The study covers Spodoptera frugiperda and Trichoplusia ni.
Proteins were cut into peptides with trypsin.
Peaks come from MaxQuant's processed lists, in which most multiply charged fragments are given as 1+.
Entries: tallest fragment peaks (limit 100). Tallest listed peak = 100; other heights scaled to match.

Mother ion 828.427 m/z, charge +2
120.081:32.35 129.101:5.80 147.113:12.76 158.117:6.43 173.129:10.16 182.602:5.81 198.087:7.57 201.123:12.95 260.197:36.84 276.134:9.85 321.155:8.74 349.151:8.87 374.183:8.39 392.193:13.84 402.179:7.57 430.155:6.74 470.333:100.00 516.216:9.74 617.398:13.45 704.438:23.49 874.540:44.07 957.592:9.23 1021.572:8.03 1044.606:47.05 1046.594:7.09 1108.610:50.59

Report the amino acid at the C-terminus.
K = lysine.

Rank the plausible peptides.
ASGGFQSM[+15.9949]GLSFPIIK - 99%

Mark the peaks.
147.113 is y1 +K | 260.197 is y2 +I | 470.333 is y4 +PI | 617.398 is y5 +F | 704.438 is y6 +S | 874.540 is y8 +GL | 1021.572 is y9 +M[+15.9949] | 1108.610 is y10 +S | 129.101 is y1-H2O | 1044.606 is y10-CH4SO | 198.087 is b3-H2O | 402.179 is b5-H2O | 173.129 is internal LS-CO | 201.123 is internal LS | 276.134 is internal FQ | 349.151 is internal SGGF | 120.081 is imm F

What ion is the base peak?
m/z 470.333 is y4: the last 4 residues (PIIK), charge 1+.